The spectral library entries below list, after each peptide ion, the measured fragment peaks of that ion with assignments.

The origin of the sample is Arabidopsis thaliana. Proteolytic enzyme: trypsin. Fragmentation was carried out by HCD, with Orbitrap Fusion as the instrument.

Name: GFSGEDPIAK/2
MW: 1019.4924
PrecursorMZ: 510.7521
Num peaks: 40
84.080 7 Imm-K-NH3
86.096 23 Imm-L/I
102.054 5 Imm-E
104.052 12
110.071 6
120.080 82 Imm-F
129.102 8 y1-H2O
136.075 7
145.060 5 internal-SG
147.112 9 y1
175.118 17
177.101 100 a2
181.626 11
183.147 5 internal-PI-CO
205.096 23 b2
209.102 13
211.143 5 internal-PI
218.148 15 y2
219.078 5
247.074 8
277.099 4
282.180 6 internal-PIA
362.116 4
372.716 11
428.284 55 y4
486.181 5
502.256 8
543.310 11 y5
588.312 15
670.299 9
672.353 10 y6
674.350 6
675.343 15
727.396 5
729.375 20 y7
774.414 9
811.520 12
816.403 49 y8
818.418 5
889.461 10
P(correct): 0.99

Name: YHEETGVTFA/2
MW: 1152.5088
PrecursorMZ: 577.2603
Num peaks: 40
110.071 4 Imm-H
120.080 100 Imm-F
129.102 3
136.076 3 Imm-Y
181.623 5
187.144 6
190.054 3
221.128 21 internal-TF-CO
234.124 4
237.123 29 y2
249.123 12 internal-TF
267.109 3 internal-HE
284.102 3
301.130 13 b2
430.173 8 b3
447.206 4
450.702 6
459.705 5
477.317 3
510.235 3
559.216 5 b4
599.269 3
642.249 4 b5-H2O
660.268 5 b5
661.264 6
699.276 3 b6-H2O
700.283 4
717.285 14 b6
718.289 17
788.361 3 a7
789.359 8
801.325 4
816.351 10 b7
817.356 22
874.365 3
893.405 7
899.391 10 b8-H2O
900.393 35
917.399 5 b8
918.405 15
P(correct): 0.99